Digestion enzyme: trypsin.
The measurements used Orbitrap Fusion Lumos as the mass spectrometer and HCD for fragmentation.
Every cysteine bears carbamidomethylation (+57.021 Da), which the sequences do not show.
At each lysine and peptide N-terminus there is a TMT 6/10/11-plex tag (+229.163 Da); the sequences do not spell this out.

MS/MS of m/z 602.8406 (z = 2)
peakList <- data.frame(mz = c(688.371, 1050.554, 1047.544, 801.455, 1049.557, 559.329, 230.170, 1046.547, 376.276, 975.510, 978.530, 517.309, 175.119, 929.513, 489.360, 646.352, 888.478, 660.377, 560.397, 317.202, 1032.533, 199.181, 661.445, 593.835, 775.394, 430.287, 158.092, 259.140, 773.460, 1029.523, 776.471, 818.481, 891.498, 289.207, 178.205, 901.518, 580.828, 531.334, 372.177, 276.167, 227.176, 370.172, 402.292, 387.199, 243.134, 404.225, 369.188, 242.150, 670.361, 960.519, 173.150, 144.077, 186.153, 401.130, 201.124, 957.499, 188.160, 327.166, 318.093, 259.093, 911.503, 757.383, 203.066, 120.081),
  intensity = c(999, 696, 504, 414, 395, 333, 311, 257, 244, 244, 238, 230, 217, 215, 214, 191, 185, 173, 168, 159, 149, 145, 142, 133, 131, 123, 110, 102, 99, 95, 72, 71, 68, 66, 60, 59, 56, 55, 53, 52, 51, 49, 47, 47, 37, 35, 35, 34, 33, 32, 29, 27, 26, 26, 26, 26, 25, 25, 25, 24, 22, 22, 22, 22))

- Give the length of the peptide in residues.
  Its length is 8 residues.

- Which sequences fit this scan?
  SLEELQTR
Est. probability: 99%
Other contenders: -

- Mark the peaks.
  175.119 y1
276.167 y2
404.225 y3
517.309 y4
646.352 y5
775.394 y6
888.478 y7
317.202 b1
430.287 b2
559.329 b3
688.371 b4
801.455 b5
929.513 b6
158.092 y1-NH3
259.140 y2-NH3
387.199 y3-NH3
757.383 y6-H2O
670.361 b4-H2O
911.503 b6-H2O
289.207 a1
402.292 a2
531.334 a3
660.377 a4
773.460 a5
901.518 a6
593.835 p-H2O 2+
242.150 internal-LQ
243.134 internal-LE
259.093 internal-EE
372.177 internal-LEE
230.170 intact tag

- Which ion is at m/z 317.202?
  What appears at m/z 317.202 is b1, namely the first residue (S), charge 1+.

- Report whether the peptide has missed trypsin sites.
  Missed sites: 0.